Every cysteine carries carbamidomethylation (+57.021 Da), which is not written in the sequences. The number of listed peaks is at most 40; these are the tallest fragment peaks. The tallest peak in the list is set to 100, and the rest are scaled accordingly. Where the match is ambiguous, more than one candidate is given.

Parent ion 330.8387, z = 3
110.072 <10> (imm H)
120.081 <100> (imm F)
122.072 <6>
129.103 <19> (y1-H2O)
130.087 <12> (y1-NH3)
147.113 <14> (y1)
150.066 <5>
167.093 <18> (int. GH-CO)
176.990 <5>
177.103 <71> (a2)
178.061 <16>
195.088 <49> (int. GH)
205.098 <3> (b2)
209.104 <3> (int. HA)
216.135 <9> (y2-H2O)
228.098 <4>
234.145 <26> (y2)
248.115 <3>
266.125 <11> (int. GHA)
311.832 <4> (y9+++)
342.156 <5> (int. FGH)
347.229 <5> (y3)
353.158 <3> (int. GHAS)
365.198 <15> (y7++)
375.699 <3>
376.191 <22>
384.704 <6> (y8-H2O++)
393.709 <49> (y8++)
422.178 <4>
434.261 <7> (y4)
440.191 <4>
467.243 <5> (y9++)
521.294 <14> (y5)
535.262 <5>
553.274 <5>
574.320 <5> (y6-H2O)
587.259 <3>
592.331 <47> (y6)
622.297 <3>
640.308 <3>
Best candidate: GFGHASSLSK (almost certain, 99%)
Chemical formula: C43H67N13O14
Calculated mass: 989.4930 Da
Precursor error: +1.2 ppm
Intensity explained: 85%
Precursor neutral mass: 989.494 Da

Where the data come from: The sample was prepared from Homo sapiens. Proteins were cut into peptides with trypsin. MS/MS fragmentation: HCD.